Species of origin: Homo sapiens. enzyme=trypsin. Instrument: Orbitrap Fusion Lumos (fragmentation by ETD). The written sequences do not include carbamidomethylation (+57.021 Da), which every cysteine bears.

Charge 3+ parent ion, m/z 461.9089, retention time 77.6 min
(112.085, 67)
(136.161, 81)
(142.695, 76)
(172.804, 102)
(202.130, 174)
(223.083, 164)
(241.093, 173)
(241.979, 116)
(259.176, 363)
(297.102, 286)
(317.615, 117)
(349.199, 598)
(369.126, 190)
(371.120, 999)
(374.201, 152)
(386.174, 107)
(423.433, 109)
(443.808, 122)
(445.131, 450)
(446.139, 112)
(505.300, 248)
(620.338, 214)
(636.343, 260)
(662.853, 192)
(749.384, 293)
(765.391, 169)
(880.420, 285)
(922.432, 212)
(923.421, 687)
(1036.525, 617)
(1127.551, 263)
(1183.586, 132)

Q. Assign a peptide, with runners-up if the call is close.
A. LQDVFEMRFAK
Confidence: confident, 99%
Close rivals: none

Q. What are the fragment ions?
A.
202.130  z2+
349.199  z3+
505.300  z4+
636.343  z5+
765.391  z6+
259.176  c2+
374.201  c3+
620.338  c5+
749.384  c6+
880.420  c7+
1036.525  c8+
1183.586  c9+
1127.551  z9+H+

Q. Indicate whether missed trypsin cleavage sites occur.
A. Yes, 1: after R8.

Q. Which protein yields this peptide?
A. Bromodomain-containing protein 4 (BRD4, O60885), residues 446 to 456; number of other genes with the same peptide: 1.

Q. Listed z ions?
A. z2, z3, z4, z5 and z6.

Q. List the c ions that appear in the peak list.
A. c2, c3, c5, c6, c7, c8 and c9.